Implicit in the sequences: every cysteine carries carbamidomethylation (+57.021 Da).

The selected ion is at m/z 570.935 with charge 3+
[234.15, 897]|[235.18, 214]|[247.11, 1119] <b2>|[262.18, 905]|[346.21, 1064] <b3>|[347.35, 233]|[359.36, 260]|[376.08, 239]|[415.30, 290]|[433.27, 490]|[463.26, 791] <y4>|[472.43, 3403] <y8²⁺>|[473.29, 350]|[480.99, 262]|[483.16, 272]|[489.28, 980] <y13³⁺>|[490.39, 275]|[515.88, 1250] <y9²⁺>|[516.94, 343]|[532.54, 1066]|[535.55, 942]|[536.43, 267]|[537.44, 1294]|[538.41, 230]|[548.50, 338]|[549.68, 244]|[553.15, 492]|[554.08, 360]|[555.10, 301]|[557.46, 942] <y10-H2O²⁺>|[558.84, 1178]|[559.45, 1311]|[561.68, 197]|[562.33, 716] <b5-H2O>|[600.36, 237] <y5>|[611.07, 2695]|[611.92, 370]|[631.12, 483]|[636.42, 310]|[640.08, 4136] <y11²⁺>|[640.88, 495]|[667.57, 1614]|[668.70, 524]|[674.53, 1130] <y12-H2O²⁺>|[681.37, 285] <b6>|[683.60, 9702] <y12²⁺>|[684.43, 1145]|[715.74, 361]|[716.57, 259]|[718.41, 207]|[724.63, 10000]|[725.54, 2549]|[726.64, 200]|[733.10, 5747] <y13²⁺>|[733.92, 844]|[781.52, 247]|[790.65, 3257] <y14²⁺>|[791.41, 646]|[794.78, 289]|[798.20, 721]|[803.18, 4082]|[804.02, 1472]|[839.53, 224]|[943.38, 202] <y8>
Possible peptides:
* MDVSFTSPVFHSSNR: 0.99
Molecular formula: C74H111N21O24S
Stretches of unproven order: F5-T6, P8-F10, S12-R15

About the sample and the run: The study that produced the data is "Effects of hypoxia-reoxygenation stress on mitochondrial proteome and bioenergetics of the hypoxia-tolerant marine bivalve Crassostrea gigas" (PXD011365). The specimen is from Magallana gigas. Sample conditions: material: gill mitochondria; extract: phosphoprotein-enriched mitochondrial proteins. Proteolytic enzyme: trypsin. MS2 resolution: low (0.5 m/z tolerance).